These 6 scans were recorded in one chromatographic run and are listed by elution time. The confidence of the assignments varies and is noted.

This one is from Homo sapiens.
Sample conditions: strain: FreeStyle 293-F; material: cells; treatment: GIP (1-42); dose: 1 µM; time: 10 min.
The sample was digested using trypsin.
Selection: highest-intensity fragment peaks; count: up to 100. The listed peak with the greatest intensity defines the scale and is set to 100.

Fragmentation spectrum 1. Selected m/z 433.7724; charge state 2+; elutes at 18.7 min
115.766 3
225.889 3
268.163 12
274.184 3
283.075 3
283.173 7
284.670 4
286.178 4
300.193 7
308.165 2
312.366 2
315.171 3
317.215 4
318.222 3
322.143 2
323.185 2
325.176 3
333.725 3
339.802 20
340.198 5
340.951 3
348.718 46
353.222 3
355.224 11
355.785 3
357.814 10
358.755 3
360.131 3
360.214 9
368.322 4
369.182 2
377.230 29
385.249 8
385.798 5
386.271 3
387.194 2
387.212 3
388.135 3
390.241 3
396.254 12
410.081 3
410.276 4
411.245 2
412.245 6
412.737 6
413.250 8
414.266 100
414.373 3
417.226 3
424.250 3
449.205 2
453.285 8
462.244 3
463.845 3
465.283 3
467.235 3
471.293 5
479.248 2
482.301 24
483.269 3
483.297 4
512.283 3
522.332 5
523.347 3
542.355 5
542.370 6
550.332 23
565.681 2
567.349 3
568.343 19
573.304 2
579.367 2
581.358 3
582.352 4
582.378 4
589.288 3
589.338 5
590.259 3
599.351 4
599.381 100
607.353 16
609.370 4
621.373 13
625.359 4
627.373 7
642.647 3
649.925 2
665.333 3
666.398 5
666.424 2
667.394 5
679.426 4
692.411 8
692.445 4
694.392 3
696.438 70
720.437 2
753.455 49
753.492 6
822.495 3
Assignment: LGPGKPGLK
Estimated probability: 90%
Close rivals: none found
PTMs: none
Precursor error: -9.6 ppm
Matched intensity: 59%
Peak identities:
m/z 268.163: b(3)
m/z 283.173: int. PGK
m/z 300.193: y(6)++
m/z 317.215: y(3)
m/z 348.718: y(7)++
m/z 377.230: y(8)++
m/z 396.254: y(4)-H2O
m/z 414.266: y(4)
m/z 453.285: b(5)
m/z 522.332: a(6)
m/z 542.370: y(5)
m/z 550.332: b(6)
m/z 582.352: y(6)-NH3
m/z 589.338: b(7)-H2O
m/z 599.381: y(6)
m/z 607.353: b(7)
m/z 679.426: y(7)-NH3
m/z 696.438: y(7)
m/z 720.437: b(8)
m/z 753.455: y(8)

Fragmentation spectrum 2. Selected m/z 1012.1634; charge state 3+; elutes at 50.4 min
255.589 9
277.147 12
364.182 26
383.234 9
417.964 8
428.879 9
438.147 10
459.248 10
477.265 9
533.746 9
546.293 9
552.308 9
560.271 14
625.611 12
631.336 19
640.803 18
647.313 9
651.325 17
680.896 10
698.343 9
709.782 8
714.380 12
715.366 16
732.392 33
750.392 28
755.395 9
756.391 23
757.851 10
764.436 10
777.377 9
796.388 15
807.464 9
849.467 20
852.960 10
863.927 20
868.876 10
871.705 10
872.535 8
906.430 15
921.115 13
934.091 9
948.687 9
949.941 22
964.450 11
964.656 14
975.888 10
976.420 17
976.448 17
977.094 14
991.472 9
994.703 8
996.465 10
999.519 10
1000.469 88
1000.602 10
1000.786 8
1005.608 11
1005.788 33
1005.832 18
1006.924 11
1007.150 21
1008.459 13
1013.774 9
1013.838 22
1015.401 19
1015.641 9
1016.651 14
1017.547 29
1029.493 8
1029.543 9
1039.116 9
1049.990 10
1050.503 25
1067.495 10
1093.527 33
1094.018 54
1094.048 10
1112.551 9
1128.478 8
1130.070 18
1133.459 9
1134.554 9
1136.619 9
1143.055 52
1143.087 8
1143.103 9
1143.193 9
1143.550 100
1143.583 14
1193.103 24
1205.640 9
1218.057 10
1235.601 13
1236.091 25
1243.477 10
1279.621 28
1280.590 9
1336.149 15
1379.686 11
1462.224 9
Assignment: LYSLSSVVSVTSSSQPVTC(cam)NVAHPATNTK
Estimated probability: 90%
Close rivals: none found
PTMs: carbamidomethylation on C19
Precursor error: -13.0 ppm
Matched intensity: 35%
Peak identities:
m/z 277.147: b(2)
m/z 364.182: b(3)
m/z 459.248: b(4)-H2O
m/z 477.265: b(4)
m/z 546.293: b(5)-H2O
m/z 631.336: y(6)
m/z 651.325: b(6)
m/z 698.343: y(13)-NH3++
m/z 732.392: b(7)-H2O
m/z 750.392: b(7)
m/z 849.467: b(8)
m/z 906.430: y(17)++
m/z 949.941: y(18)++
m/z 991.472: y(19)-H2O++
m/z 1000.469: y(19)++
m/z 1017.547: b(10)-H2O
m/z 1049.990: y(20)++
m/z 1093.527: y(21)++
m/z 1134.554: y(22)-NH3++
m/z 1136.619: b(11)
m/z 1143.055: y(22)++
m/z 1205.640: b(12)-H2O
m/z 1236.091: y(24)++
m/z 1279.621: y(25)++
m/z 1336.149: y(26)++
m/z 1379.686: y(27)++

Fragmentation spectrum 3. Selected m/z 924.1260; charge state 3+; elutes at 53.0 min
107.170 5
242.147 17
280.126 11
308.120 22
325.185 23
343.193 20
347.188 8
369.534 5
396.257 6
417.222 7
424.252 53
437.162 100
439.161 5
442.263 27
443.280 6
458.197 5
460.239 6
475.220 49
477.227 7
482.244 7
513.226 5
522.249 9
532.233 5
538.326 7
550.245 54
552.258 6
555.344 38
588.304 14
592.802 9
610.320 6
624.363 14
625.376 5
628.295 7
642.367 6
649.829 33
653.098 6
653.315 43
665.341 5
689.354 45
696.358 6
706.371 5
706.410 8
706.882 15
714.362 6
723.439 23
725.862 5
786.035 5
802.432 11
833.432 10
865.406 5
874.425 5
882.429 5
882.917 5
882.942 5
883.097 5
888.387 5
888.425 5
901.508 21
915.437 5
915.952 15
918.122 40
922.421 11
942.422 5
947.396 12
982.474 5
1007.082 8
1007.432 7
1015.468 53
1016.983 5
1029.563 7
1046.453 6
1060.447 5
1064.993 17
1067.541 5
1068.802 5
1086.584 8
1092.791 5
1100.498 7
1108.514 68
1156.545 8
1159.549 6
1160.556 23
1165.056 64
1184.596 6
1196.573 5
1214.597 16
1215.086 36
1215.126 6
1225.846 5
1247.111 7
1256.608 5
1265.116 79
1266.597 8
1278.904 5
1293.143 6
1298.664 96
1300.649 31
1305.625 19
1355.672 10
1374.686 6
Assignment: (cam)-LATVISVWNSDTQNPYHQQALAEK
Estimated probability: 65%
Close rivals: none found
Peak identities:
m/z 242.147: b(2)
m/z 325.185: b(3)-H2O
m/z 343.193: b(3)
m/z 347.188: y(3)
m/z 424.252: b(4)-H2O
m/z 442.263: b(4)
m/z 555.344: b(5)
m/z 592.802: y(10)++
m/z 624.363: b(6)-H2O
m/z 642.367: b(6)
m/z 649.829: y(11)++
m/z 723.439: b(7)-H2O
m/z 865.406: y(15)++
m/z 918.122: precursor-H2O+++
m/z 922.421: y(16)++
m/z 1015.468: y(17)++
m/z 1064.993: y(18)++
m/z 1108.514: y(19)++
m/z 1156.545: y(20)-NH3++
m/z 1165.056: y(20)++
m/z 1184.596: y(10)
m/z 1214.597: y(21)++
m/z 1256.608: y(22)-NH3++
m/z 1265.116: y(22)++
m/z 1298.664: y(11)
m/z 1300.649: y(23)++

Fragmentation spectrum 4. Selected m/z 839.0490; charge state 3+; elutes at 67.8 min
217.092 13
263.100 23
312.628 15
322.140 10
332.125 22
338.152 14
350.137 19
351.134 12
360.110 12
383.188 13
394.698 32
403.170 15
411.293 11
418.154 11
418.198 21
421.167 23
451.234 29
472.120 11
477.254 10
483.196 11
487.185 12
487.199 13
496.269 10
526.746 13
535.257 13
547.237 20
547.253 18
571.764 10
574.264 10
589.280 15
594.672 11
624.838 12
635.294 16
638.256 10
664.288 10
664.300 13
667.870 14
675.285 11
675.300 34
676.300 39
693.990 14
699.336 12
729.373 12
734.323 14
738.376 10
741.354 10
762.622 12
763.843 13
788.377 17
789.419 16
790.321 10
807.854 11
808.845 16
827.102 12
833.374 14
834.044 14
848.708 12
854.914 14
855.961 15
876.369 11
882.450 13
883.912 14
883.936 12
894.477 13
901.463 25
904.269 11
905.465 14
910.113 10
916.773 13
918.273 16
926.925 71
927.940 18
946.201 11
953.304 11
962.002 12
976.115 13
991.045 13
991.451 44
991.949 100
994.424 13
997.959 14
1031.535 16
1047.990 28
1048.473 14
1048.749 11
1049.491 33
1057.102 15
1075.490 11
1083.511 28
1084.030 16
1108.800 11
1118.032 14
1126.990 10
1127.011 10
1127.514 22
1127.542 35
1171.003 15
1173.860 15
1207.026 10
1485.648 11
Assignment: DFSALESQLQDTQELLQEENR plus a sodium ion in place of a proton (+21.982 Da), site not determined
Estimated probability: 90%
Close rivals: none found
From protein: Myosin-9 (MYH9, P35579)
Protein positions: 1302-1322
Peak identities:
m/z 263.100: b(2)
m/z 322.140: a(3)
m/z 332.125: b(3)-H2O
m/z 338.152: y(5)++
m/z 350.137: b(3)
m/z 394.698: y(6)++
m/z 418.198: y(3)
m/z 421.167: b(4)
m/z 451.234: y(7)++
m/z 526.746: y(8)++
m/z 547.253: y(4)
m/z 675.300: y(5)
m/z 788.377: y(6)
m/z 833.374: precursor-NH3+++
m/z 901.463: y(7)
m/z 926.925: y(15)++
m/z 991.451: y(16)++
m/z 991.949: y(16)++ M+1
m/z 1047.990: y(17)++
m/z 1083.511: y(18)++
m/z 1118.032: y(19)-H2O++
m/z 1127.011: y(19)++
m/z 1127.514: y(19)++ M+1

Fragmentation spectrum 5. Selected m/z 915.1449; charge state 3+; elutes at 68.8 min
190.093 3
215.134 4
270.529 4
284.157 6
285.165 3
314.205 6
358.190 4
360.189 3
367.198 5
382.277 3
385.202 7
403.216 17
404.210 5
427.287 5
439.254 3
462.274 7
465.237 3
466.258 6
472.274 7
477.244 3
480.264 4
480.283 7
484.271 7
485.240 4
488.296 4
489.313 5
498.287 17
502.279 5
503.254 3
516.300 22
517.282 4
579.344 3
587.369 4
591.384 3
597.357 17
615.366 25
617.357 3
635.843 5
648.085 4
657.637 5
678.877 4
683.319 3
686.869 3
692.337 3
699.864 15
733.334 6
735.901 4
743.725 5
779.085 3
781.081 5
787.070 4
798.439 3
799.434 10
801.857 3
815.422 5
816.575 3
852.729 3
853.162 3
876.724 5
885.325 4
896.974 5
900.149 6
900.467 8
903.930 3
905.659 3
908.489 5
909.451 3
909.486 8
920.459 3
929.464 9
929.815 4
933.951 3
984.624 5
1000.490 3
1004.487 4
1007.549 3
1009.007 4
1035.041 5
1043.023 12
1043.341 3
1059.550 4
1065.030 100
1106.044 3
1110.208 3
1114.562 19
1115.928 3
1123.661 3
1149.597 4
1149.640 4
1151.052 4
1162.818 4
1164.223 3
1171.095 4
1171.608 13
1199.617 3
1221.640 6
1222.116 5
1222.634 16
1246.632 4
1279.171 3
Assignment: STLTLVPLLGVHEVVFAPVTEEQAR plus a calcium ion in place of two protons (+37.947 Da), site not determined
Estimated probability: 40%
Close rivals: none found
Peak identities:
m/z 284.157: b(3)-H2O
m/z 314.205: int. TLV
m/z 385.202: b(4)-H2O
m/z 403.216: b(4)
m/z 427.287: int. LTLV
m/z 465.237: y(8)++
m/z 485.240: y(4)-H2O
m/z 498.287: b(5)-H2O
m/z 503.254: y(4)
m/z 516.300: b(5)
m/z 587.369: a(6)
m/z 597.357: b(6)-H2O
m/z 615.366: b(6)
m/z 699.864: b(13)++
m/z 733.334: y(6)
m/z 929.464: y(8)
m/z 1000.490: y(9)
m/z 1065.030: y(19)++
m/z 1106.044: y(20)-NH3++
m/z 1114.562: y(20)++
m/z 1171.095: y(21)++
m/z 1221.640: y(22)++
m/z 1246.632: y(11)

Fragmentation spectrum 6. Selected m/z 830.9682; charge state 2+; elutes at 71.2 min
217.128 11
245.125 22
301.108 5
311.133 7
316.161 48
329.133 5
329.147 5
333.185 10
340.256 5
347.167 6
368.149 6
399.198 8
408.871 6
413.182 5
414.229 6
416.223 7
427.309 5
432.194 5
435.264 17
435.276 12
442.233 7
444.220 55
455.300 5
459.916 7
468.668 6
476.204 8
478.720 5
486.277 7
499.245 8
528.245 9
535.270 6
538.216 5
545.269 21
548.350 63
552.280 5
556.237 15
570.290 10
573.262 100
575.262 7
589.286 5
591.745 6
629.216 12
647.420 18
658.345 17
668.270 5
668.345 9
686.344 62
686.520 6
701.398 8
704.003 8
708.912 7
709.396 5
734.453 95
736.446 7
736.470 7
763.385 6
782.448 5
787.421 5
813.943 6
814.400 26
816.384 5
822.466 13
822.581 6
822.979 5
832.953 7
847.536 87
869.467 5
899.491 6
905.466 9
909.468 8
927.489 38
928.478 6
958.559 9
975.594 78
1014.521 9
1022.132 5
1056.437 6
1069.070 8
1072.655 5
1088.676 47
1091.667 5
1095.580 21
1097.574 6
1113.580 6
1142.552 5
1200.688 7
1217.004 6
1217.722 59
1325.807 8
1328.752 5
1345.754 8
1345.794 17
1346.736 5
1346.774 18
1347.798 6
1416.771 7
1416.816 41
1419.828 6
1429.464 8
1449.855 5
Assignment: PFAQELQLSVLFLR
Estimated probability: 99%
Close rivals: none found
PTMs: none
Precursor error: -7.8 ppm
Matched intensity: 70%
From protein: Gem-associated protein 4 (GEMIN4, P57678)
Protein positions: 904-917
Peak identities:
m/z 245.125: b(2)
m/z 311.133: int. AQE-H2O
m/z 316.161: b(3)
m/z 329.147: int. AQE
m/z 347.167: int. FAQ
m/z 435.276: y(3)
m/z 444.220: b(4)
m/z 499.245: int. QELQ
m/z 545.269: a(5)
m/z 548.350: y(4)
m/z 556.237: b(5)-NH3
m/z 573.262: b(5)
m/z 647.420: y(5)
m/z 668.345: b(6)-H2O
m/z 686.344: b(6)
m/z 708.912: y(12)++
m/z 734.453: y(6)
m/z 782.448: y(13)++
m/z 814.400: b(7)
m/z 822.466: precursor-NH3++
m/z 847.536: y(7)
m/z 899.491: a(8)
m/z 909.468: b(8)-H2O
m/z 927.489: b(8)
m/z 958.559: y(8)-NH3
m/z 975.594: y(8)
m/z 1014.521: b(9)
m/z 1088.676: y(9)
m/z 1095.580: b(10)-H2O
m/z 1113.580: b(10)
m/z 1200.688: y(10)-NH3
m/z 1217.722: y(10)
m/z 1328.752: y(11)-NH3
m/z 1345.794: y(11)
m/z 1416.816: y(12)